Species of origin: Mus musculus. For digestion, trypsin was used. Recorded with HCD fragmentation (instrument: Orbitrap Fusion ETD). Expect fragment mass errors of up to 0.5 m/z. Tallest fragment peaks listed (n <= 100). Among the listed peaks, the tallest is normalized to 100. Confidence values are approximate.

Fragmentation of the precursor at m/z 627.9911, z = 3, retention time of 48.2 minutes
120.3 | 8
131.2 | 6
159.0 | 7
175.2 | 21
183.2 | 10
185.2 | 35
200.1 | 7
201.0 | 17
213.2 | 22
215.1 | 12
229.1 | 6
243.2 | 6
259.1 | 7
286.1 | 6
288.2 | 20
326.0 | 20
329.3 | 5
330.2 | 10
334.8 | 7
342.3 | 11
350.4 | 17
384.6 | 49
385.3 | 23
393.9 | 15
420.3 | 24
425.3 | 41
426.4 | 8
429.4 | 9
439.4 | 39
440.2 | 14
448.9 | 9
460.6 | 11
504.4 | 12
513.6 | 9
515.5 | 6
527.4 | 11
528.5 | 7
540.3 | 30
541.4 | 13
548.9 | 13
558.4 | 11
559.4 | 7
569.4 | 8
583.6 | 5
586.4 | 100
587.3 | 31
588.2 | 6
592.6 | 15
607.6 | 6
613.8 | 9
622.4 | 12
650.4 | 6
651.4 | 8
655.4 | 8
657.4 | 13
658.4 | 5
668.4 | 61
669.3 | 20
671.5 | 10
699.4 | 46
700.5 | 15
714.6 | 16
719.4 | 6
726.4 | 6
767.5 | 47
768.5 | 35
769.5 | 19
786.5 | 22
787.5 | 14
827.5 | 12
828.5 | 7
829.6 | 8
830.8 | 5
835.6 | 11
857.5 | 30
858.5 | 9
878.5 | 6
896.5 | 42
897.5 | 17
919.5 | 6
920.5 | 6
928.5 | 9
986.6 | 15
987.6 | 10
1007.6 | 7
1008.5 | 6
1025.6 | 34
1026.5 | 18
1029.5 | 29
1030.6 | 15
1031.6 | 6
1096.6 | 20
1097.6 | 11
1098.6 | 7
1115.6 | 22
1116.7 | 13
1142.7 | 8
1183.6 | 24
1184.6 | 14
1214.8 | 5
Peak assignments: [(175.2, "y1"), (288.2, "y2"), (425.3, "y3"), (213.2, "y3++"), (540.3, "y4"), (668.4, "y5"), (334.8, "y5++"), (767.5, "y6"), (896.5, "y7"), (448.9, "y7++"), (1025.6, "y8"), (513.6, "y8++"), (1096.6, "y9"), (548.9, "y9++"), (1183.6, "y10"), (592.6, "y10++"), (200.1, "b1"), (439.4, "b4"), (586.4, "b5"), (699.4, "b6"), (350.4, "b6++"), (786.5, "b7"), (393.9, "b7++"), (857.5, "b8"), (429.4, "b8++"), (986.6, "b9"), (1115.6, "b10"), (558.4, "b10++"), (1214.8, "b11"), (650.4, "y5-H2O"), (651.4, "y5-NH3"), (878.5, "y7-H2O"), (1007.6, "y8-H2O"), (504.4, "y8-H2O++"), (569.4, "b5-NH3"), (420.3, "b8-H2O++"), (243.2, "a2"), (671.5, "a6"), (120.3, "immonium F"), (426.4, "y3 iso1"), (440.2, "b4 iso1"), (541.4, "y4 iso1"), (587.3, "b5 iso1"), (669.3, "y5 iso1"), (700.5, "b6 iso1"), (787.5, "b7 iso1"), (858.5, "b8 iso1"), (897.5, "y7 iso1"), (987.6, "b9 iso1"), (1026.5, "y8 iso1"), (1116.7, "b10 iso1"), (1184.6, "y10 iso1")]
Candidate sequences:
#1 [+43.0058]-RAPAFLSAEEVQDHLR - 70%